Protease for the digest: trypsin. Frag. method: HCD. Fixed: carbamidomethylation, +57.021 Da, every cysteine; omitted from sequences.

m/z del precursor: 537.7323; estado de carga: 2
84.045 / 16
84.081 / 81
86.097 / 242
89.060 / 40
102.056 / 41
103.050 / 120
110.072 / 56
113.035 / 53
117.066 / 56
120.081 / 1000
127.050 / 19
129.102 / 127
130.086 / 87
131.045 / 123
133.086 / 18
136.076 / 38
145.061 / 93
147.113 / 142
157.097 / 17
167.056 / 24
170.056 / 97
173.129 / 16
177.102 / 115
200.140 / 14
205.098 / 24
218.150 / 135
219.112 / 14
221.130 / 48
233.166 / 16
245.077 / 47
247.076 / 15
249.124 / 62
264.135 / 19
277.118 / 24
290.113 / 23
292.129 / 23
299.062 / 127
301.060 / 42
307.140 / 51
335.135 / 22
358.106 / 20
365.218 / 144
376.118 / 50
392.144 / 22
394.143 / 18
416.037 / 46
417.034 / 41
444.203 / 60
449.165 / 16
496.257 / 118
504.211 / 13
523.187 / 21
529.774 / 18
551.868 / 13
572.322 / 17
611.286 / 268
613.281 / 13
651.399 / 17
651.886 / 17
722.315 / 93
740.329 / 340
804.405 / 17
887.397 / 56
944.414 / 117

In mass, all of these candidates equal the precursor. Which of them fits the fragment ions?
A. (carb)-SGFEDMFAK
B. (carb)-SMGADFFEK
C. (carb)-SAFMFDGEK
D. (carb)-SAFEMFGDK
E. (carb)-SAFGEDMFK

Final answer: A, (carb)-SGFEDMFAK. For the b and y ions, the match counts are 11 for A, 3 for B, 3 for C, 3 for D and 3 for E.

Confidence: very high
Marked peaks: immonium E-H2O at 84.045, immonium K-NH3 at 84.081, immonium E at 102.056, a1 at 103.050, immonium F at 120.081, y1-H2O at 129.102, y1-NH3 at 130.086, b1 at 131.045, y1 at 147.113, b2-H2O at 170.056, internal GF-CO at 177.102, y2-H2O at 200.140, internal GF at 205.098, y2 at 218.150, internal FA at 219.112, internal ED at 245.077, internal DM at 247.076, internal FE-CO at 249.124, internal FE at 277.118, a3 at 307.140, b3 at 335.135, internal EDM-H2O at 358.106, y3 at 365.218, internal EDM at 376.118, internal FED at 392.144, internal DMF at 394.143, y7++ at 444.203, internal GFED at 449.165, y4 at 496.257, internal FEDM at 523.187, y5 at 611.286, y6-H2O at 722.315, y6 at 740.329, y7 at 887.397, y8 at 944.414